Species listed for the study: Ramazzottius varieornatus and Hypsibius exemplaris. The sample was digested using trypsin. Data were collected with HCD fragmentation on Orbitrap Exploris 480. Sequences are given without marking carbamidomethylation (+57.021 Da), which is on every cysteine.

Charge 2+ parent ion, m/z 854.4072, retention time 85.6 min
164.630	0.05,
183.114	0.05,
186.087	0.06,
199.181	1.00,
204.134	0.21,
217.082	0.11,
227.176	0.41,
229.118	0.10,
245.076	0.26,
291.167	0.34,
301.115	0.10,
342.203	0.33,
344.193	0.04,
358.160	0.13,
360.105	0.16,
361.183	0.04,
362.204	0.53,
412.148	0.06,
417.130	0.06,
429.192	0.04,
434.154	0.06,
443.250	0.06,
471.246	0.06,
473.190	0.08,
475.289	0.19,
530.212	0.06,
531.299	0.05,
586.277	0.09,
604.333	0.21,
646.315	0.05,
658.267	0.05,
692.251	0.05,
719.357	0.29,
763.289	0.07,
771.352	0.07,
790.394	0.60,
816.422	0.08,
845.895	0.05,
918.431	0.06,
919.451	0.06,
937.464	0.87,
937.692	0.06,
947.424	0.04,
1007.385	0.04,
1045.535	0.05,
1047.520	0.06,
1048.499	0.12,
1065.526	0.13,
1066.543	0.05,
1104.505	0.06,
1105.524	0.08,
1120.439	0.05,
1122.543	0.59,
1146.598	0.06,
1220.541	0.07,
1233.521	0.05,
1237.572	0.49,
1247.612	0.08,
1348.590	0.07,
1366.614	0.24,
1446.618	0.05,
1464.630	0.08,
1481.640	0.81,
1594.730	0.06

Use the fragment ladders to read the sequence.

Neutral mass 1706.800 Da (precursor m/z 854.4072, 2+).

y fragments, read from the C-terminus, starting with one water and one proton (19.018):
y2 204.134: +185.116 = tentatively G + K, order unknown
y3 291.167: +87.033 = S
y4 362.204: +71.037 = A
y5 475.289: +113.085 = L/I
y6 604.333: +129.044 = E
y7 719.357: +115.024 = D
y8 790.394: +71.037 = A
y9 937.464: +147.070 = F
y10 1065.526: +128.062 = Q
y11 1122.543: +57.017 = G
y12 1237.572: +115.029 = D
y13 1366.614: +129.042 = E
y14 1481.640: +115.026 = D
y15 1594.730: +113.090 = L/I
What remains between the final y ion and the whole peptide (MH+)? 113.08 = L/I

b series | from N-terminus | start H+ (1.007):
b2 227.176: +226.169 = a mass that would fit L/I + L/I
b3 342.203: +115.027 = D
b4 471.246: +129.043 = E
b5 586.277: +115.031 = D
b7 771.352: +185.075 = tentatively A + N, or G + Q, order unknown
b 1233.521: +462.169 = an open gap

Reading, N- to C-terminus: LLDEDGQFADELAS{185.116} (unresolved stretches are given as masses). L stands for leucine or isoleucine, which have the same mass.

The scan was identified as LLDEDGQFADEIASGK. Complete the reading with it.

The gap of 185.116 is GK, calculated 185.116.
Total: 1706.800 Da calculated, 1706.800 Da from the precursor.

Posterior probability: 0.99
Peak assignments:
ion	m/z
int(GQ)	186.087
a_2	199.181
y_2	204.134
int(DE-CO)	217.082
b_2	227.176
int(LD)	229.118
int(DE)	245.076
y_3	291.167
int(DGQ)	301.115
b_3	342.203
y_4-H2O	344.193
int(LDE)	358.160
int(DED)	360.105
y_4	362.204
a_4	443.250
b_4	471.246
int(LDED)	473.190
y_5	475.289
b_5	586.277
y_6	604.333
y_7	719.357
b_7	771.352
y_8	790.394
precursor-NH3 2+	845.895
y_9-H2O	919.451
y_9	937.464
y_10-H2O	1047.520
y_10-NH3	1048.499
y_10	1065.526
y_11-NH3	1105.524
y_11	1122.543
y_12-NH3	1220.541
b_11	1233.521
y_12	1237.572
y_13	1366.614
y_14	1481.640
y_15	1594.730